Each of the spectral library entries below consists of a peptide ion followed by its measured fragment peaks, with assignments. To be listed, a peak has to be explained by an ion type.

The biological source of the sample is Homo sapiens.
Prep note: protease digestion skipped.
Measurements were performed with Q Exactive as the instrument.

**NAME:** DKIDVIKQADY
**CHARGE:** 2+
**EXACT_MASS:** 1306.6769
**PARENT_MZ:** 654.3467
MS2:
m/z: 136.076 Int.: 15 = imm. Y, m/z: 182.081 Int.: 22 = y1+, m/z: 226.119 Int.: 74 = b2-H2O+
m/z: 227.101 Int.: 7 = b2-NH3+, m/z: 242.187 Int.: 9 = internal-KI, m/z: 244.129 Int.: 68 = b2+
m/z: 297.108 Int.: 20 = y2+, m/z: 328.187 Int.: 20 = internal-IDV, m/z: 329.218 Int.: 10 = a3+
m/z: 339.203 Int.: 30 = b3-H2O+, m/z: 357.214 Int.: 51 = b3+, m/z: 441.273 Int.: 8 = internal-IDVI
m/z: 443.224 Int.: 16 = internal-KQAD, m/z: 456.281 Int.: 8 = internal-KIDV, m/z: 472.241 Int.: 23 = b4+
m/z: 478.194 Int.: 9 = y4-H2O+, m/z: 496.204 Int.: 9 = y4+, m/z: 506.299 Int.: 11 = b9++
m/z: 624.298 Int.: 74 = y5+, m/z: 645.341 Int.: 13 = parent-H2O++, m/z: 645.826 Int.: 10 = parent-NH3++
m/z: 684.395 Int.: 28 = b6+, m/z: 737.383 Int.: 62 = y6+, m/z: 812.487 Int.: 9 = b7+
m/z: 836.450 Int.: 36 = y7+, m/z: 940.545 Int.: 10 = b8+, m/z: 951.475 Int.: 100 = y8+
m/z: 1011.574 Int.: 11 = b9+, m/z: 1064.567 Int.: 64 = y9+, m/z: 1126.612 Int.: 65 = b10+
//
Confidence: 0.99

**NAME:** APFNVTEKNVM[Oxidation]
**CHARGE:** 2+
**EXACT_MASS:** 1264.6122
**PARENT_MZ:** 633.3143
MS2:
m/z: 141.102 Int.: 33 = a2+, m/z: 166.053 Int.: 35 = y1+, m/z: 169.097 Int.: 37 = b2+
m/z: 201.123 Int.: 20 = y2-CH4SO+, m/z: 265.122 Int.: 16 = y2+, m/z: 316.165 Int.: 14 = b3+
m/z: 359.169 Int.: 27 = internal-PFN, m/z: 430.203 Int.: 16 = b4+, m/z: 458.242 Int.: 15 = internal-PFNV
m/z: 501.281 Int.: 25 = a5+, m/z: 507.258 Int.: 28 = y4+, m/z: 529.278 Int.: 19 = b5+
m/z: 572.303 Int.: 25 = y5-CH4SO+, m/z: 636.303 Int.: 23 = y5+, m/z: 737.352 Int.: 100 = y6+
m/z: 819.393 Int.: 42 = y7-NH3+, m/z: 836.417 Int.: 46 = y7+, m/z: 887.464 Int.: 17 = b8+
m/z: 950.457 Int.: 64 = y8+, m/z: 1001.498 Int.: 13 = b9+, m/z: 1072.581 Int.: 15 = a10+
m/z: 1097.529 Int.: 45 = y9+, m/z: 1100.564 Int.: 18 = b10+, m/z: 1177.556 Int.: 19 = y10-NH3+
m/z: 1194.580 Int.: 42 = y10+
//
Confidence: 0.99

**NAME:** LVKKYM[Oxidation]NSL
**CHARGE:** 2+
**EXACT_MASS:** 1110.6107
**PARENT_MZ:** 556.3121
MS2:
m/z: 132.101 Int.: 4 = y1+, m/z: 185.165 Int.: 74 = a2+, m/z: 201.123 Int.: 3 = y2-H2O+
m/z: 213.160 Int.: 20 = b2+, m/z: 219.134 Int.: 10 = y2+, m/z: 333.177 Int.: 3 = y3+
m/z: 441.723 Int.: 3 = y7-NH3++, m/z: 481.766 Int.: 5 = b8-H2O++, m/z: 567.293 Int.: 3 = internal-KKYM[Oxidation]
m/z: 632.410 Int.: 4 = b5+, m/z: 643.272 Int.: 2 = y5+, m/z: 707.372 Int.: 11 = y6-CH4SO+
m/z: 715.447 Int.: 3 = b6-CH4SO+, m/z: 771.367 Int.: 21 = y6+, m/z: 779.444 Int.: 4 = b6+
m/z: 835.467 Int.: 42 = y7-CH4SO+, m/z: 881.460 Int.: 5 = y7-H2O+, m/z: 882.440 Int.: 13 = y7-NH3+
m/z: 893.490 Int.: 9 = b7+, m/z: 899.464 Int.: 100 = y7+, m/z: 916.523 Int.: 10 = b8-CH4SO+
m/z: 934.532 Int.: 28 = y8-CH4SO+, m/z: 980.524 Int.: 22 = b8+, m/z: 981.502 Int.: 4 = y8-NH3+
m/z: 998.535 Int.: 46 = y8+
//
Confidence: 0.99

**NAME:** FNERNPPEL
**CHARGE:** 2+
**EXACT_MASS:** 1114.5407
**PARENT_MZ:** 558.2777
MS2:
m/z: 132.102 Int.: 20 = y1+, m/z: 245.095 Int.: 8 = b2-NH3+, m/z: 262.119 Int.: 7 = b2+
m/z: 358.196 Int.: 11 = y3+, m/z: 371.173 Int.: 7 = b6-NH3++, m/z: 419.696 Int.: 8 = b7-NH3++
m/z: 455.250 Int.: 37 = y4+, m/z: 547.266 Int.: 11 = b4+, m/z: 633.311 Int.: 11 = a5+
m/z: 644.279 Int.: 17 = b5-NH3+, m/z: 661.305 Int.: 100 = b5+, m/z: 725.402 Int.: 7 = y6+
m/z: 758.363 Int.: 36 = b6+, m/z: 837.390 Int.: 7 = b7-H2O+, m/z: 854.434 Int.: 18 = y7+
m/z: 855.426 Int.: 17 = b7+, m/z: 956.461 Int.: 10 = a8+, m/z: 967.430 Int.: 6 = b8-NH3+
m/z: 968.475 Int.: 20 = y8+, m/z: 984.453 Int.: 56 = b8+
//
Confidence: 0.99